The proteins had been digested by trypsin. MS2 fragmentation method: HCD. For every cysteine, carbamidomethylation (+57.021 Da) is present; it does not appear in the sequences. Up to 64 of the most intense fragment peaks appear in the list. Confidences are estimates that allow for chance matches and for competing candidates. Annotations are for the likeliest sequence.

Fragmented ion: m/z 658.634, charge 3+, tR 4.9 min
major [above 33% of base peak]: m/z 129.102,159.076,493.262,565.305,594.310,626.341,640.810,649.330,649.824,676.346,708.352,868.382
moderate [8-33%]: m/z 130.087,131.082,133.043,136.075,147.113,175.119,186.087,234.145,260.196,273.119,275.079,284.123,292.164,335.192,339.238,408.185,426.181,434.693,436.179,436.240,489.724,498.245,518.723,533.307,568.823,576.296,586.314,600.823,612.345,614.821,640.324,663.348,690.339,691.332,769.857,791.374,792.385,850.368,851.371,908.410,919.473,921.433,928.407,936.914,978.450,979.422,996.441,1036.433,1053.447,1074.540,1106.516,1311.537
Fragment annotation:
ion	m/z
y(1) +K	147.113
y(2) +S	234.145
y(3) +T	335.192
y(4) +T	436.240
y(5) +G	493.262
y(6) +T	594.310
y(7) +N	708.352
y(8) +C	868.382
y(8) 2+	434.693
y(9) +Q	996.441
y(12) +EEG	1311.537
y(14) 2+ +KV	769.857
y(16) 2+ +NY	908.410
y(17) 2+ +G	936.914
b(2) +TG	159.076
b(3) +N	273.119
b(4) +Y	436.179
b(6) +KV	663.348
b(7) +E	792.385
b(8) +E	921.433
b(9) +G	978.450
b(9) 2+	489.724
b(10) +Q	1106.516
y(1)-H2O	129.102
y(1)-NH3	130.087
y(6)-H2O	576.296
y(7)-H2O	690.339
y(7)-NH3	691.332
y(8)-H2O	850.368
y(8)-NH3 2+	426.181
y(9)-NH3	979.422
y(10)-NH3	1036.433
y(10)-NH3 2+	518.723
y(17)-NH3 2+	928.407
a(2)	131.082
a(4)	408.185
int(GQ)	186.087
int(CN)	275.079
int(YK)	292.164
C(cam) immonium	133.043
Y immonium	136.075
Suggested sequence: TGNYKVEEGQCNTGTTSK
Assignment confidence: 0.99
Modifications: only the fixed ones
Formula: C79H128N24O33S
Theoretical neutral mass: 1972.8796 Da
Bonds covered: 16 of 17